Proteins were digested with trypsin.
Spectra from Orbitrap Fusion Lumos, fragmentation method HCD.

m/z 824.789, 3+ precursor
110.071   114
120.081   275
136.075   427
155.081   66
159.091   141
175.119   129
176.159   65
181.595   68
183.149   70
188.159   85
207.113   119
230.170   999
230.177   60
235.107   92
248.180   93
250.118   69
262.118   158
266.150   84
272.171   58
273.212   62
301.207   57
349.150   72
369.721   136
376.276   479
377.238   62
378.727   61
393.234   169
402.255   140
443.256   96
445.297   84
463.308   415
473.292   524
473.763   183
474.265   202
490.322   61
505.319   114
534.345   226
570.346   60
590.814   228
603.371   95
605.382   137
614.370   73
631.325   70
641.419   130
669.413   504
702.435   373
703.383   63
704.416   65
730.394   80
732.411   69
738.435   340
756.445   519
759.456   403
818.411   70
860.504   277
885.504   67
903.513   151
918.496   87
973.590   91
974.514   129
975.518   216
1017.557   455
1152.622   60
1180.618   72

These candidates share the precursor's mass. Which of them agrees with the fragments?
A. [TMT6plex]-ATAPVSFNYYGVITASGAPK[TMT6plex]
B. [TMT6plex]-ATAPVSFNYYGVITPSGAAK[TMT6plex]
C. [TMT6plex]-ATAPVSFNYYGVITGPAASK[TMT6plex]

Answer: C

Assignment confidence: very high
Fragment annotation: immonium F 120.08; immonium Y 136.08; internal GP 155.08; internal SF-CO 207.11; tag ion 230.17; internal SF 235.11; internal FN 262.12; a1 273.21; b1 301.21; internal SFN 349.15; y1 376.28; b2 402.26; a3 445.30; y2 463.31; b3 473.29; y3 534.35; b4 570.35; y4 605.38; a5 641.42; b5 669.41; y5 702.44; b6-H2O 738.44; b6 756.45; y6 759.46; y7 860.50; b7-H2O 885.50; b7 903.51; y8 973.59; b8 1017.56; a9 1152.62; b9 1180.62